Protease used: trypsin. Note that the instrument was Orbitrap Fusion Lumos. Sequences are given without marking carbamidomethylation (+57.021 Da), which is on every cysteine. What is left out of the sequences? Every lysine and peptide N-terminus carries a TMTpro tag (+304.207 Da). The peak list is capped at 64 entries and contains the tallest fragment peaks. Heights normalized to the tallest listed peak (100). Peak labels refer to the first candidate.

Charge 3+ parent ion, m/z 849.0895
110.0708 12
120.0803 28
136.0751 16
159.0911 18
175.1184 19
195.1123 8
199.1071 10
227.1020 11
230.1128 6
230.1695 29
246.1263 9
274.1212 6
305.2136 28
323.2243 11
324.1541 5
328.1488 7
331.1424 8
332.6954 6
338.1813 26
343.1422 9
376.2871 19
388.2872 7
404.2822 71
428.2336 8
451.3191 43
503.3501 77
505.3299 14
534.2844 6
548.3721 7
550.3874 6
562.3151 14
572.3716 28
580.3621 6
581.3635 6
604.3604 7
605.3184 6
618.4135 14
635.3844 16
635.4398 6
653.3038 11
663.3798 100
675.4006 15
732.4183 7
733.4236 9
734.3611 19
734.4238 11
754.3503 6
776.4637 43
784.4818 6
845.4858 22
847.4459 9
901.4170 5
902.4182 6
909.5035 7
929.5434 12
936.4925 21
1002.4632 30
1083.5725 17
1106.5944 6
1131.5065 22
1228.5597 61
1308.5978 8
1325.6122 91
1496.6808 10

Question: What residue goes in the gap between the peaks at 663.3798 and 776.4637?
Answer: They sit 113.0839 apart, and that matches leucine or isoleucine (L/I) (residue mass 113.0841).

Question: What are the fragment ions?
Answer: 120.0803 -> Imm-F, 136.0751 -> Imm-Y, 159.0911 -> Imm-W, 175.1184 -> y1, 195.1123 -> internal-PP, 199.1071 -> internal-PE-CO, 227.1020 -> internal-PE, 246.1263 -> internal-CI-CO, 274.1212 -> internal-CI, 305.2136 -> cleaved tag, 324.1541 -> internal-PPE, 328.1488 -> internal-PET, 331.1424 -> internal-CLG, 338.1813 -> y2, 376.2871 -> a1, 404.2822 -> b1, 503.3501 -> b2, 635.3844 -> a3, 653.3038 -> y4, 663.3798 -> b3, 754.3503 -> y5, 776.4637 -> b4, 901.4170 -> y6, 902.4182 -> y6 13C, 936.4925 -> b5, 1002.4632 -> y7, 1106.5944 -> b7, 1131.5065 -> y8, 1228.5597 -> y9, 1325.6122 -> y10, 1496.6808 -> y12

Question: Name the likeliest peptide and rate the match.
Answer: VVCICLGNPPETFTWEYR
P(correct): 99%

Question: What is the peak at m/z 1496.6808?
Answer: Peak at m/z 1496.6808, assigned y12: the last 12 residues (GNPPETFTWEYR), charge 1+.

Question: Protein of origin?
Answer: Bleomycin hydrolase (Blmh, Q8R016), residues 219 to 236.